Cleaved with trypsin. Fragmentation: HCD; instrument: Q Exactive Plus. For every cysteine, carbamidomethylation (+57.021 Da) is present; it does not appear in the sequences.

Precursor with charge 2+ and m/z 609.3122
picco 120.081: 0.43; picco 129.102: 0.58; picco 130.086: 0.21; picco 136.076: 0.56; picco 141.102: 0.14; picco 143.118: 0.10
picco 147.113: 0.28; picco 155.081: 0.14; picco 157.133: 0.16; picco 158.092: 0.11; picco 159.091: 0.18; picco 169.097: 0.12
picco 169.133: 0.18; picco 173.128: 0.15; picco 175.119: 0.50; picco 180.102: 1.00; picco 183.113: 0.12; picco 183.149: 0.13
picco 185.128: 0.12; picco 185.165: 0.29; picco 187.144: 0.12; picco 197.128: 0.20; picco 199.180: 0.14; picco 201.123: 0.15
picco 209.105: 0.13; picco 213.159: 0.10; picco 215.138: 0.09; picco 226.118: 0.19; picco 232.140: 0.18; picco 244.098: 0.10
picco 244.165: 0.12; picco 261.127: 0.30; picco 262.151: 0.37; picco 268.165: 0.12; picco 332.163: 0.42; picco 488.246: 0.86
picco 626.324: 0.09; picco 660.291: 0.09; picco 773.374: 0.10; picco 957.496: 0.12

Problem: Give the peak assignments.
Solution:
  175.119 y_1 +R
  262.151 y_2 +S
  488.246 y_4 +PE
  660.291 y_6 +GD
  773.374 y_7 +L
  957.496 y_9 +AL
  261.127 b_2 +LM(ox)
  332.163 b_3 +A
  158.092 y_1-NH3
  197.128 b_2-CH4SO
  268.165 b_3-CH4SO

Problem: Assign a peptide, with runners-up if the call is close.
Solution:
1. LM(ox)ALLGDPESR | 0.99

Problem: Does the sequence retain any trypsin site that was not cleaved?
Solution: The peptide contains none.

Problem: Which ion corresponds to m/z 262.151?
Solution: The ion y_2 accounts for m/z 262.151: the last 2 residues (SR), charge 1+.